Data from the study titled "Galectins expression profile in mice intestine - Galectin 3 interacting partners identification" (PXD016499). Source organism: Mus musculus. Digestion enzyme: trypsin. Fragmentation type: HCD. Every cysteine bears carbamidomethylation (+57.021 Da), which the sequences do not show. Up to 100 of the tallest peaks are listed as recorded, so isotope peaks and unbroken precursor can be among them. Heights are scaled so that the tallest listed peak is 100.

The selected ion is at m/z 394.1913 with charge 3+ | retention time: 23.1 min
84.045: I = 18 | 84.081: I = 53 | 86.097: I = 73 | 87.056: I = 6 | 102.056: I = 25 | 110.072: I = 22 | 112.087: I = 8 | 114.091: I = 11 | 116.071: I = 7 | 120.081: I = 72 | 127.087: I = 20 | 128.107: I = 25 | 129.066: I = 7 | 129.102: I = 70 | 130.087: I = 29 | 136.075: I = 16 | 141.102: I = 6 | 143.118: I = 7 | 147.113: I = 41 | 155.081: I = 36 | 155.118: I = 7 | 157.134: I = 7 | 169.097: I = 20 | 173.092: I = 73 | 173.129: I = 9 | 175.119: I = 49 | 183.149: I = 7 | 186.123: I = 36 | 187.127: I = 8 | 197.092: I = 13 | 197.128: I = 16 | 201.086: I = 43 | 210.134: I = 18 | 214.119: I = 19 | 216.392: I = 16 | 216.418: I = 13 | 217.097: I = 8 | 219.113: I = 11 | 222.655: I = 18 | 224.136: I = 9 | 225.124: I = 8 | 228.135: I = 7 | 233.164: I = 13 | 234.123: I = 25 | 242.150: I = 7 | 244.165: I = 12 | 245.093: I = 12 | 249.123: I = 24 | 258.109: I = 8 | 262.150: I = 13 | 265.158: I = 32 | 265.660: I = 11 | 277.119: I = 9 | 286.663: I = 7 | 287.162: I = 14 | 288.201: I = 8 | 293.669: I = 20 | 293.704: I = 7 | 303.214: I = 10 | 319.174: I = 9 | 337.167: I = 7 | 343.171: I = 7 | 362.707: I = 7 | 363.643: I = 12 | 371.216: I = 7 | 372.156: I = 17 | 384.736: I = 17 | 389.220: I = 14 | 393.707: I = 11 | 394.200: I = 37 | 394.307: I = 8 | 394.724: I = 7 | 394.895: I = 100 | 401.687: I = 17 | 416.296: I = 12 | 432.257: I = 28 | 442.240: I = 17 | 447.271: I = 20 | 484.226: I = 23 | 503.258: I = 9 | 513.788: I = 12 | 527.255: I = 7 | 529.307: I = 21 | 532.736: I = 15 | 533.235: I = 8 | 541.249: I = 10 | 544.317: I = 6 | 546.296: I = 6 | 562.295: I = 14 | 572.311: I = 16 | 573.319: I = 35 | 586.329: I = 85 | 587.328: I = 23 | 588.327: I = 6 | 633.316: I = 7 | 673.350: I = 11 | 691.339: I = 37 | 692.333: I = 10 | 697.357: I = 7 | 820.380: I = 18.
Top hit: VNFEEDSRGK
Confidence: near certain
Monoisotopic mass: 1179.5520 Da | Error: +0.0 ppm | Intensity explained: 30%
Peak annotations: 84.045 is Imm-E-H2O | 84.081 is Imm-K-NH3 | 87.056 is Imm-N | 102.056 is Imm-E | 112.087 is Imm-R-NH3 | 120.081 is Imm-F | 129.102 is y1-H2O | 130.087 is y1-NH3 | 147.113 is y1 | 186.123 is a2 | 187.127 is a2 13C | 197.092 is b2-NH3 | 214.119 is b2 | 224.136 is y4 2+ | 337.167 is y6-H2O 2+ | 343.171 is b3-H2O | 401.687 is y7-H2O 2+ | 447.271 is y4 | 484.226 is y8 2+ | 532.736 is y9-NH3 2+ | 533.235 is y9-NH3 2+ 13C | 541.249 is y9 2+ | 562.295 is y5 | 691.339 is y6 | 820.380 is y7